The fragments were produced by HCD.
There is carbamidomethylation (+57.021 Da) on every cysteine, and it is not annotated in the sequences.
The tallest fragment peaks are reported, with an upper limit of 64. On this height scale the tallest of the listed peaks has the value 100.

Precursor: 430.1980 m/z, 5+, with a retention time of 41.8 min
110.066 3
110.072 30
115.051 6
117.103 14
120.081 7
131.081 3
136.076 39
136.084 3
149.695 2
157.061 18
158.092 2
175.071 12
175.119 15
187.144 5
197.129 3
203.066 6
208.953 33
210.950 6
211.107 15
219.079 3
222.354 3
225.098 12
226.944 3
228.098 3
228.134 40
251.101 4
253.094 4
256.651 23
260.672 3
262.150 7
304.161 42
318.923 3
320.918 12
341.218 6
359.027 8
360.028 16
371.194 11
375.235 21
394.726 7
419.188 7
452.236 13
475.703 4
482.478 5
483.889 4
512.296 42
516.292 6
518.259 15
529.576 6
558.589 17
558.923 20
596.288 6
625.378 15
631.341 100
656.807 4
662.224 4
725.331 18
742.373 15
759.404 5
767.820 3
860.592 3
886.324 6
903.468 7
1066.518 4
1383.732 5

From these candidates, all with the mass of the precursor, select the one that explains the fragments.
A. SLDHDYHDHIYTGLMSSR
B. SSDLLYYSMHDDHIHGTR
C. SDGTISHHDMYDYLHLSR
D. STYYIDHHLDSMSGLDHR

C (SDGTISHHDMYDYLHLSR). Matching b and y ions: 2 for A, 2 for B, 18 for C and 1 for D.

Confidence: 99%
Fragment ions:
immonium H	110.072
immonium Y	136.076
y1-NH3	158.092
a2	175.071
y1	175.119
b2	203.066
y4++	256.651
y2	262.150
y3	375.235
y6++	394.726
y7++	452.236
b9++	475.703
y11+++	483.889
y4	512.296
y12+++	529.576
y13+++	558.589
y13+++ isotope	558.923
y14+++	596.288
y5	625.378
y10++	656.807
y11++	725.331
y7	903.468
y8	1066.518